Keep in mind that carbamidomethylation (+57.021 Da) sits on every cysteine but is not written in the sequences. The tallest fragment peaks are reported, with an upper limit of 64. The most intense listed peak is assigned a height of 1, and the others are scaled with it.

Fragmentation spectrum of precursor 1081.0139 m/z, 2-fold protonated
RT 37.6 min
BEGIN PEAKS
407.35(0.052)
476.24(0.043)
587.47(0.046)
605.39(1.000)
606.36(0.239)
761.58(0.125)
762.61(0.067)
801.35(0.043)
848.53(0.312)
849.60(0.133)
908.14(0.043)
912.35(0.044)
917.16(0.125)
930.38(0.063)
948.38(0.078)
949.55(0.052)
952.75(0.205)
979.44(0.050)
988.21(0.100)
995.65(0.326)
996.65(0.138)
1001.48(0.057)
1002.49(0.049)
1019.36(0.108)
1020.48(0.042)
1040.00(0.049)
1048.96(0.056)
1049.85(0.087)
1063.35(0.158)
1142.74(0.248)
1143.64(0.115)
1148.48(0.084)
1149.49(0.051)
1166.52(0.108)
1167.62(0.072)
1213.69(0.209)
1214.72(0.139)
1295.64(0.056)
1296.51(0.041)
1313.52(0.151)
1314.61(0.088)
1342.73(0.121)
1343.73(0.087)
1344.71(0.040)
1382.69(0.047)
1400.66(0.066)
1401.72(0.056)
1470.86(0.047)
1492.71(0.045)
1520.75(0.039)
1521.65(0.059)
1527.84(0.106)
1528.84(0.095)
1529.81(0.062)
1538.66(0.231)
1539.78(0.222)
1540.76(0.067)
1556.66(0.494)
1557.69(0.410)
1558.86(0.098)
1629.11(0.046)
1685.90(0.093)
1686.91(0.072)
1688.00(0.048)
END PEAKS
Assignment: DAAAM[+15.9949]GTGQEAFFSGVPTFIK (99%)
Molecular formula: C97H145N23O31S | Matched intensity: 86% | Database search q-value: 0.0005 | From protein: Putative amidase AmiC (amiC, P9WQ95) | Location: 62-82 | Taxon: Mycobacterium tuberculosis | Precursor neutral mass: 2160.013 Da | Stretches of unproven order: D1-A2, G6-T7, G15-V16, P17-T18, F19-K21
Peak annotations: y3+ = 407.35 | b5+ = 476.24 | y5-H2O+ = 587.47 | y5+ = 605.39 | y5+ isotope = 606.36 | y7+ = 761.58 | y7+ isotope = 762.61 | b9-H2O+ = 801.35 | y8+ = 848.53 | y8+ isotope = 849.60 | y17++ = 917.16 | b10-H2O+ = 930.38 | b10+ = 948.38 | b10+ isotope = 949.55 | y18++ = 952.75 | y19++ = 988.21 | y9+ = 995.65 | y9+ isotope = 996.65 | b11-H2O+ = 1001.48 | b11+ = 1019.36 | b11+ isotope = 1020.48 | y10+ = 1142.74 | y10+ isotope = 1143.64 | b12-H2O+ = 1148.48 | b12+ = 1166.52 | b12+ isotope = 1167.62 | y11+ = 1213.69 | y11+ isotope = 1214.72 | b13-H2O+ = 1295.64 | b13+ = 1313.52 | b13+ isotope = 1314.61 | y12+ = 1342.73 | y12+ isotope = 1343.73 | b14-H2O+ = 1382.69 | b14+ = 1400.66 | b14+ isotope = 1401.72 | y13+ = 1470.86 | y14+ = 1527.84 | y14+ isotope = 1528.84 | b16-H2O+ = 1538.66 | b16-H2O+ isotope = 1539.78 | b16+ = 1556.66 | b16+ isotope = 1557.69 | y16+ = 1685.90 | y16+ isotope = 1686.91

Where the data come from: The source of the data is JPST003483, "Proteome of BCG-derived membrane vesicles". The sample was obtained from Mycobacterium tuberculosis variant bovis BCG. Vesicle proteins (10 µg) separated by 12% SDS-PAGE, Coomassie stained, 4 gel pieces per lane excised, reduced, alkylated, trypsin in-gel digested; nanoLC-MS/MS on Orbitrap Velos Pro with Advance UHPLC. Recorded for this sample: strain: BCG; material: membrane vesicles; extract: SDS-PAGE in-gel tryptic digest. The proteins underwent trypsin digestion. Measurements were performed with LTQ Orbitrap Velos Pro as the instrument. Low-resolution MS/MS; allow 0.5 m/z on fragment masses.